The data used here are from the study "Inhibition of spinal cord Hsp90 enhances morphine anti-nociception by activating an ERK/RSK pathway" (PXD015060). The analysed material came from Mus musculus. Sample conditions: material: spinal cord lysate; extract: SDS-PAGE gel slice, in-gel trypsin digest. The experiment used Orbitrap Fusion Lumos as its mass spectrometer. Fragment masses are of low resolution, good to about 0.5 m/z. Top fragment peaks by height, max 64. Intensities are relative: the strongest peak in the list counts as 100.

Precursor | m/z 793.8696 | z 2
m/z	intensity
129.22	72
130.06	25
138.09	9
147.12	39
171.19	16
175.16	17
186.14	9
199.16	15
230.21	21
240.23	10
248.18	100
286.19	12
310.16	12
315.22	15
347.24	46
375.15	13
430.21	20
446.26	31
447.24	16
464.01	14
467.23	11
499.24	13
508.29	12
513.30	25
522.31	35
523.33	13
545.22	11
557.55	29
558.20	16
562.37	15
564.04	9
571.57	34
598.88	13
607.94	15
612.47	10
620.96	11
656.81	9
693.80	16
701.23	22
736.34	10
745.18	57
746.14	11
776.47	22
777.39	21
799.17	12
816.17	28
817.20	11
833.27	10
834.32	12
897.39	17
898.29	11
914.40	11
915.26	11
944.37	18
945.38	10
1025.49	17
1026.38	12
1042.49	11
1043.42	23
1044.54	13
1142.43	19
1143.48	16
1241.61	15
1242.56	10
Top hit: KGEDS[Phospho]SDDKVVVTK
ID confidence: moderate
Could also be: KGEDSS[Phospho]DDKVVVTK - very low
Source protein: Neurofilament medium polypeptide (Nefm, P08553) | Protein positions: 775-788 | Observed mass: 1585.725 Da
Peak assignments, taking the likeliest candidate: 129.22 (y1-H2O); 147.12 (y1); 186.14 (b2); 230.21 (y2-H2O); 248.18 (y2); 315.22 (b3); 347.24 (y3); 430.21 (b4); 446.26 (y4); 499.24 (b5-H3PO4); 522.31 (b10-H3PO4²⁺); 571.57 (b10²⁺ or b11-H3PO4²⁺); 701.23 (b7-H3PO4 or y12²⁺); 745.18 (prec-H3PO4²⁺); 799.17 (b7); 914.40 (b8); 944.37 (b9-H3PO4); 945.38 (b9-H3PO4+i); 1042.49 (b9); 1043.42 (b10-H3PO4); 1044.54 (b10-H3PO4+i); 1241.61 (b12-H3PO4); 1242.56 (b12-H3PO4+i)